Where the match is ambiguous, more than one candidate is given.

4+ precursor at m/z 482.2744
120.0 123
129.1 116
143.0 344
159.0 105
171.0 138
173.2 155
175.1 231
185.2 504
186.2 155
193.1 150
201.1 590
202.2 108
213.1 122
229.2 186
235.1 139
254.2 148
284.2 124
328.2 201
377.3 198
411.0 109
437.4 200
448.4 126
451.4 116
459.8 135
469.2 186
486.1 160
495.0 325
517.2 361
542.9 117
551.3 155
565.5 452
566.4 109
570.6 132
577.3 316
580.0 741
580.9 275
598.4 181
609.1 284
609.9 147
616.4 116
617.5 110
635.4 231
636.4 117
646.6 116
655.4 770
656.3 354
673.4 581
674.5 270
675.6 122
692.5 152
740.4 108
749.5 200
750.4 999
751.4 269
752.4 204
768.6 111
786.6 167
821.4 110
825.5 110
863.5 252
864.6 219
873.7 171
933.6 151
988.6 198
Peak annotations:
m/z 175.1: y(1) +R
m/z 517.2: y(4) +TLK
m/z 616.4: y(5) +V
m/z 673.4: y(6) +G
m/z 786.6: y(7) +L
m/z 873.7: y(8) +S
m/z 988.6: y(9) +D
m/z 495.0: y(9)^2
m/z 551.3: y(10)^2 +L
m/z 580.0: y(11)^2 +G
m/z 254.2: b(2) +RP
m/z 469.2: b(4) +NT
m/z 235.1: b(4)^2
m/z 655.4: b(6) +EG
m/z 825.5: b(8) +LG
m/z 750.4: b(7)-H2O
m/z 129.1: a(1)
m/z 598.4: b(5) or y(5)-H2O
m/z 768.6: b(7) or y(7)-H2O
m/z 656.3: b(6) iso1
m/z 674.5: y(6) iso1
m/z 751.4: b(7)-H2O iso1
Assignment: RPNTEGLGLDSLGVTLKR - confident
Modifications: none
Explained intensity: 46%
Protein's organism: Toxoplasma gondii
Measured neutral mass: 1925.068 Da
Stretches of unproven order: R1-P2, N3-T4, E5-G6, T15-K17

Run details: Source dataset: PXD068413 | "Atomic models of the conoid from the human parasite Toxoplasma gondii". This one is from Toxoplasma gondii. The digesting enzyme was trypsin. Acquisition instrument: Orbitrap Eclipse. Fragment m/z values are accurate only to about 0.5.